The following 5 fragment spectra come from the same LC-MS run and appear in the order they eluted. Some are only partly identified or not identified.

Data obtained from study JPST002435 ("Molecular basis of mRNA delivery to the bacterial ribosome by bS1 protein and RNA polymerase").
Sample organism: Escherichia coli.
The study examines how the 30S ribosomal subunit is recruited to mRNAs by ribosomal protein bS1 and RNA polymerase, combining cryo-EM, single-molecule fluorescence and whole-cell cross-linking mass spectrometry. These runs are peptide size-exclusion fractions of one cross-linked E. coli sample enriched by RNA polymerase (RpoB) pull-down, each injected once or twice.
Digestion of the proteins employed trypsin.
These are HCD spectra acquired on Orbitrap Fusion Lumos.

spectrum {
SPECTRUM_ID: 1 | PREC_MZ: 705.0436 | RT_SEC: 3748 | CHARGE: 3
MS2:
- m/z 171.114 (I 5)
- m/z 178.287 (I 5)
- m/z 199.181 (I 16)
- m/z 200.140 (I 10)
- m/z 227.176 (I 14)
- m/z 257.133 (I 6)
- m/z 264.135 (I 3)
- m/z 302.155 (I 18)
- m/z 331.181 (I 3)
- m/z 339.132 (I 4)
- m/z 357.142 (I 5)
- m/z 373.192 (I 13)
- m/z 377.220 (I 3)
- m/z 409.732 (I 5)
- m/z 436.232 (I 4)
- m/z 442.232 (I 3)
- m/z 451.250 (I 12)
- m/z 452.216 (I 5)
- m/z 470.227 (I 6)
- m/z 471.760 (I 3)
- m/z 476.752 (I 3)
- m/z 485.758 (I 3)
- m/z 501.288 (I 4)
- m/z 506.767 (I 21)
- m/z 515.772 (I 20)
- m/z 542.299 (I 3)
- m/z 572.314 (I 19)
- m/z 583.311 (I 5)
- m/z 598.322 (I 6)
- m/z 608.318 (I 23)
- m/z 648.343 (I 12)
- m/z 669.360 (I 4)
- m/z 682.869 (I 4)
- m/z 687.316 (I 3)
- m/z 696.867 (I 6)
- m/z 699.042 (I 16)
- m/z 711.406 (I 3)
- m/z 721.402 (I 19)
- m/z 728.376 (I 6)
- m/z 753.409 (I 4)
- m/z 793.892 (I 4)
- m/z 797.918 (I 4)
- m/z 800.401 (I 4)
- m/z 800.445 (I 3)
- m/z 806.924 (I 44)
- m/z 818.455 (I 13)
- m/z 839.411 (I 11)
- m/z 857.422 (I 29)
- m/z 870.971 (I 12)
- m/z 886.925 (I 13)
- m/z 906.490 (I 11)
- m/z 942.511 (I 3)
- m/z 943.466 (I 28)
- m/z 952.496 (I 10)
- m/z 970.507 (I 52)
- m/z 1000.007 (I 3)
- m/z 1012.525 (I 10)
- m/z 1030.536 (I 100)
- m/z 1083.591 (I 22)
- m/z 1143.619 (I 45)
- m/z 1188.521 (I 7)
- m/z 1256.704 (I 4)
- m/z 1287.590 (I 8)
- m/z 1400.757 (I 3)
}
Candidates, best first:
1) GLMAKPDGSIIET(-h2o)PITANFR [0.80]
2) GLMAKPDGSIIE(-h2o)TPITANFR [0.10]
Matched peaks, assuming the first: 436.232 [y3]; 608.318 [y5]; 721.402 [y6]; 818.455 [y7]; 409.732 [y7^2]; 451.250 [y8^2]; 1030.536 [y9]; 515.772 [y9^2]; 1143.619 [y10]; 572.314 [y10^2]; 1256.704 [y11]; 1400.757 [y13]; 806.924 [y15^2]; 870.971 [y16^2]; 906.490 [y17^2]; 171.114 [b2]; 302.155 [b3]; 373.192 [b4]; 501.288 [b5]; 857.422 [b9]; 970.507 [b10]; 485.758 [b10^2]; 1083.591 [b11]; 542.299 [b11^2]; 648.343 [b13^2]; 696.867 [b14^2]; 753.409 [b15^2]; 800.445 [y7-18]; 1012.525 [y9-18]; 506.767 [y9-18^2]; 797.918 [y15-18^2]; 839.411 [b9-18]; 952.496 [b10-18]; 476.752 [b10-18^2]; 942.511 [a10]; 699.042 [parent-18^3]; 199.181 [int(II-28)]; 200.140 [int(AK)]; 227.176 [int(II)]; 331.181 [int(MAK)]; 357.142 [int(PDGS)]; 470.227 [int(PDGSI)]; 583.311 [int(PDGSII)]

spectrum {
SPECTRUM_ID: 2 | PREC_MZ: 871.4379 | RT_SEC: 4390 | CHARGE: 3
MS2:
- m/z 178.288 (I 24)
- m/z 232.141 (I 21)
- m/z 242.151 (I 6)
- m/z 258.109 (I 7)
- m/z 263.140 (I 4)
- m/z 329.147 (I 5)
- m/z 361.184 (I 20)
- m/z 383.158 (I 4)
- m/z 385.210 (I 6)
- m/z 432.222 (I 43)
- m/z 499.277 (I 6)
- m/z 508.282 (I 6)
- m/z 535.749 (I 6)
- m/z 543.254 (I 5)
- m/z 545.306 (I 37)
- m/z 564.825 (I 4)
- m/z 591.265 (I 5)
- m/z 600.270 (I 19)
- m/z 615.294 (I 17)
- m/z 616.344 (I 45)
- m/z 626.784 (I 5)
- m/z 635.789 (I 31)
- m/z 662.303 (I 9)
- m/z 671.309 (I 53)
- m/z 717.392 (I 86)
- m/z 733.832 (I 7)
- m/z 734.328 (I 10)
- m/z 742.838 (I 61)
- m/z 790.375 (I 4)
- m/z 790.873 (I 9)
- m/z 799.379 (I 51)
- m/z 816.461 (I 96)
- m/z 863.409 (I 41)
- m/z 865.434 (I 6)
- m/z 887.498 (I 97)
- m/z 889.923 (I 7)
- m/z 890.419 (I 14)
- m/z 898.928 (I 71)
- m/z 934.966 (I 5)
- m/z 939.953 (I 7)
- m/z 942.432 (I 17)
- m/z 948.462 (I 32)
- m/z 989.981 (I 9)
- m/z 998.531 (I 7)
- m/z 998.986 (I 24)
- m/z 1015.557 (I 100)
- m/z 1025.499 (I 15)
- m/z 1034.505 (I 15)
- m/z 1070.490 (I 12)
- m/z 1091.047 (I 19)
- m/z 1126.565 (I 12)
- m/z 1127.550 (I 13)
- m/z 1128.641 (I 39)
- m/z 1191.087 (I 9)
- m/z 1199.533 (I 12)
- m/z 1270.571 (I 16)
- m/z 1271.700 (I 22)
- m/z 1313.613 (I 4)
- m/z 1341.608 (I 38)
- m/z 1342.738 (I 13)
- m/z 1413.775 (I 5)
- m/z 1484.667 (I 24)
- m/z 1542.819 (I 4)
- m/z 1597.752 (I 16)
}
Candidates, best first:
1) ERQEQQE(me)QEAAE(me)LQAVTAIAEGR [0.85]
2) none of these [0.15]
Modifications: methylation on E7 and methylation on E12; Formula: C107H178N34O42; Error: +3.1 ppm; Matched intensity: 95%; Residues the ladder does not order: E1-E4, G22-R23
Matched peaks: 232.141 [y2]; 361.184 [y3]; 432.222 [y4]; 545.306 [y5]; 616.344 [y6]; 717.392 [y7]; 816.461 [y8]; 887.498 [y9]; 1015.557 [y10]; 508.282 [y10^2]; 1128.641 [y11]; 564.825 [y11^2]; 1271.700 [y12]; 1342.738 [y13]; 1413.775 [y14]; 1542.819 [y15]; 543.254 [b4]; 671.309 [b5]; 799.379 [b6]; 942.432 [b7]; 1070.490 [b8]; 535.749 [b8^2]; 1199.533 [b9]; 600.270 [b9^2]; 1270.571 [b10]; 635.789 [b10^2]; 1341.608 [b11]; 1484.667 [b12]; 742.838 [b12^2]; 1597.752 [b13]; 863.409 [b14^2]; 898.928 [b15^2]; 948.462 [b16^2]; 998.986 [b17^2]; 1034.505 [b18^2]; 1091.047 [b19^2]; 1126.565 [b20^2]; 1191.087 [b21^2]; 998.531 [y10-17]; 499.277 [y10-18^2]; 591.265 [b9-18^2]; 626.784 [b10-18^2]; 662.303 [b11-18^2]; 733.832 [b12-18^2]; 734.328 [b12-17^2]; 790.375 [b13-18^2]; 790.873 [b13-17^2]; 889.923 [b15-18^2]; 890.419 [b15-17^2]; 939.953 [b16-17^2]; 989.981 [b17-18^2]; 1025.499 [b18-18^2]; 1313.613 [a11]; 865.434 [parent-18^3]; 242.151 [int(LQ)]; 258.109 [int(QE)]; 329.147 [int(QEA)]; 385.210 [int(E(me)LQ)]

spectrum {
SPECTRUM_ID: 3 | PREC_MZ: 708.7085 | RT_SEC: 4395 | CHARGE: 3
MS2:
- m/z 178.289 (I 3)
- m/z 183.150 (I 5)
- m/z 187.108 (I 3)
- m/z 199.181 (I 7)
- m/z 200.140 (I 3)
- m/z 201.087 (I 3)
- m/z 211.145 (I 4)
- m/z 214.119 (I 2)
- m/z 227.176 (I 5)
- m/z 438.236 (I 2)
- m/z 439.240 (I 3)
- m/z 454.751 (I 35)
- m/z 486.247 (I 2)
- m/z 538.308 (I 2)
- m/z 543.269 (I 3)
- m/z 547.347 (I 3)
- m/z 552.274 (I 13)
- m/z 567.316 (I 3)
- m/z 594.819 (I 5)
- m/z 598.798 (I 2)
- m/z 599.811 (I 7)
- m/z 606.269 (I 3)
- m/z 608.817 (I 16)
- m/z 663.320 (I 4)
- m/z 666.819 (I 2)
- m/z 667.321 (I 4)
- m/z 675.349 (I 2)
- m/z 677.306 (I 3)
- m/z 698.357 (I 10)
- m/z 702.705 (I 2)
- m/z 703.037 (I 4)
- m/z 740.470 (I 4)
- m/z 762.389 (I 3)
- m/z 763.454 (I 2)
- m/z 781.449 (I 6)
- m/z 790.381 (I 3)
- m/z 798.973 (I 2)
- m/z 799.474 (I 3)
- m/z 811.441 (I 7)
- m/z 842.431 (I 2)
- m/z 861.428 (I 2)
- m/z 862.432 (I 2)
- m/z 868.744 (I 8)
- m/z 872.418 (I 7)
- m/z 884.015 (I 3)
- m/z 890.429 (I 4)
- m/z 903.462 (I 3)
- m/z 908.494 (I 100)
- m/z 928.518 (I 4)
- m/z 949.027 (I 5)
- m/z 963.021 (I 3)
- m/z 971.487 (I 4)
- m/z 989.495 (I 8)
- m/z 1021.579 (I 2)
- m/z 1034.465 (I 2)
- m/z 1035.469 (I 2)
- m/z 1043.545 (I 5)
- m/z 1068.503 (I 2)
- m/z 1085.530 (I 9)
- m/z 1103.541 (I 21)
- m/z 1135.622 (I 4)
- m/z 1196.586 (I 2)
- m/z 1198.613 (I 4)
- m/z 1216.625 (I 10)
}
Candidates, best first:
1) LLKE(me)EGYSFDFAYTSVLK [0.20]
2) LLKEE(me)GYSFDFAYTSVLK [0.20]
3) none of these [0.60]
Matched peaks, assuming the first: 547.347 [y5]; 781.449 [y7]; 928.518 [y8]; 1043.545 [y9]; 227.176 [b2]; 1196.586 [b10]; 598.798 [b10^2]; 989.495 [b17^2]; 199.181 [a2]; 702.705 [parent-18^3]; 703.037 [parent-18^3 iso1]

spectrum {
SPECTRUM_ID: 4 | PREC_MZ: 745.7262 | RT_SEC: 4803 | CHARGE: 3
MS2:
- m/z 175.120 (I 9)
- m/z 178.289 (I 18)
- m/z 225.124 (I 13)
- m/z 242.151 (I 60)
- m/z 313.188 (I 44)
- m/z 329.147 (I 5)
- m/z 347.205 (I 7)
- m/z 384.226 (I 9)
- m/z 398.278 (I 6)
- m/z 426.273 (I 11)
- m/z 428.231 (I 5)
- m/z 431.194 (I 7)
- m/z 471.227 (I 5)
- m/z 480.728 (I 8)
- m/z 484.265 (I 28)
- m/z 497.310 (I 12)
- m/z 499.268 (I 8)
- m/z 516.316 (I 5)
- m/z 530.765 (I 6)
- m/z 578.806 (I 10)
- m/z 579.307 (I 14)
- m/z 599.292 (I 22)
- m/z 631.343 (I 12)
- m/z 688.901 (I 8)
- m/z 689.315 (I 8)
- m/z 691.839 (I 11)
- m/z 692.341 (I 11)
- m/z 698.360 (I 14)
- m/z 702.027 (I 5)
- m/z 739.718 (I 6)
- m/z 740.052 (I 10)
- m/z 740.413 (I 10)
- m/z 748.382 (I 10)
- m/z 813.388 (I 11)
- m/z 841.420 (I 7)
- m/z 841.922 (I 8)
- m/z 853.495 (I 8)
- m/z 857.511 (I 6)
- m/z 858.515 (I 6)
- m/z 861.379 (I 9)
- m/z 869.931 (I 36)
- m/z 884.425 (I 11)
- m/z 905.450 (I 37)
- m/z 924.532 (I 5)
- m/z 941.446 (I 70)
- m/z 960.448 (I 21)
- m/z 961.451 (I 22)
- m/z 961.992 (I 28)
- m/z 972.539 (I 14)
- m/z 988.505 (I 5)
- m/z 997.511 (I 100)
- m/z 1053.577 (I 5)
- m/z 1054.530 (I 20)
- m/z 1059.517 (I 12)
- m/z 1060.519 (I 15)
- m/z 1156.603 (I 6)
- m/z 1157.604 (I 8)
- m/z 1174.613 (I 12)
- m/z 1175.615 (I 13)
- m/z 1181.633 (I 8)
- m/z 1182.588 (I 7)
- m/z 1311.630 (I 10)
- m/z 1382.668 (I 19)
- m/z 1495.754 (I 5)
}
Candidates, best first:
1) IQALAGWIAEQIGADVN(deam)HATR [0.99]
Modifications: deamidation on N17; Formula: C98H155N29O31; Error: +5.5 ppm; Matched intensity: 74%; Residues the ladder does not order: I1-Q2, A19-T20
Matched peaks: 175.120 [y1]; 347.205 [y3]; 484.265 [y4]; 599.292 [y5]; 698.360 [y6]; 813.388 [y7]; 884.425 [y8]; 941.446 [y9]; 471.227 [y9^2]; 1054.530 [y10]; 1182.588 [y11]; 1311.630 [y12]; 1382.668 [y13]; 691.839 [y13^2]; 1495.754 [y14]; 748.382 [y14^2]; 841.420 [y15^2]; 869.931 [y16^2]; 905.450 [y17^2]; 961.992 [y18^2]; 997.511 [y19^2]; 242.151 [b2]; 313.188 [b3]; 426.273 [b4]; 497.310 [b5]; 740.413 [b7]; 853.495 [b8]; 924.532 [b9]; 1053.577 [b10]; 1181.633 [b11]; 988.505 [y19-18^2]; 225.124 [b2-17]; 398.278 [a4]; 739.718 [parent-18^3]; 740.052 [parent-17^3]; 329.147 [int(AEQ)]; 384.226 [int(QALA)]; 428.231 [int(LAGW)]; 692.341 [y13^2 iso1]; 841.922 [y15^2 iso1]

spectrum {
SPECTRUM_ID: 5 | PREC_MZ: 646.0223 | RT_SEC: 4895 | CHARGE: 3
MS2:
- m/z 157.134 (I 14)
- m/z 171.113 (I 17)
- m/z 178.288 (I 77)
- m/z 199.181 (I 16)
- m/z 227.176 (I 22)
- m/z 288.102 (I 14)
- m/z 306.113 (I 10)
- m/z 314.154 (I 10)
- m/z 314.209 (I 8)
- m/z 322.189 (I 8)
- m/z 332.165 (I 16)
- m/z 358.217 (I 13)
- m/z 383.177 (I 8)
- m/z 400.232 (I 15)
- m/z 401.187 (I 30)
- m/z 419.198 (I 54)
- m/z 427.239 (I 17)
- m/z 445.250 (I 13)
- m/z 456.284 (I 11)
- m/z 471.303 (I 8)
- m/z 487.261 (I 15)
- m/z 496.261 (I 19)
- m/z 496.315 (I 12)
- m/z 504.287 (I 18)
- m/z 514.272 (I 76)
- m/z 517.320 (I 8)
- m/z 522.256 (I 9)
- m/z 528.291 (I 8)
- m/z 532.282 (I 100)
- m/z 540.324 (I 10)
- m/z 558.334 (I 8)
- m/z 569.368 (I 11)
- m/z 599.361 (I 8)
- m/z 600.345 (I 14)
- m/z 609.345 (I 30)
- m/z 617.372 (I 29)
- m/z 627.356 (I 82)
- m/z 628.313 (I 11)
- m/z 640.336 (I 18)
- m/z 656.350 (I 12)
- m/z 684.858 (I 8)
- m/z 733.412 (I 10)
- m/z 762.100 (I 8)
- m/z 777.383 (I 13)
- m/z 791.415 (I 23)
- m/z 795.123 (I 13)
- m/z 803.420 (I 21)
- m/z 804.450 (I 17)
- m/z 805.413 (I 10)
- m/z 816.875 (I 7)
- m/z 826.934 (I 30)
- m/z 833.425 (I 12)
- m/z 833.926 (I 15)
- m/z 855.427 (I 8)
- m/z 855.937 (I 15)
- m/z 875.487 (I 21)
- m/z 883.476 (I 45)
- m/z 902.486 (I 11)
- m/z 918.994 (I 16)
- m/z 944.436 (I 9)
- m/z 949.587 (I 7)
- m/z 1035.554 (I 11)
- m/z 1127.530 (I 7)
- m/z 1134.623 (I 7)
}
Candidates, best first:
1) VAIANVLKEE(me)GFIEDFK [0.45]
2) VAIANVLKE(me)EGFIEDFK [0.45]
3) none of these [0.10]
Matched peaks, assuming the first: 855.427 [y7]; 1127.530 [y9]; 628.313 [y10^2]; 684.858 [y11^2]; 791.415 [y13^2]; 826.934 [y14^2]; 883.476 [y15^2]; 918.994 [y16^2]; 171.113 [b2]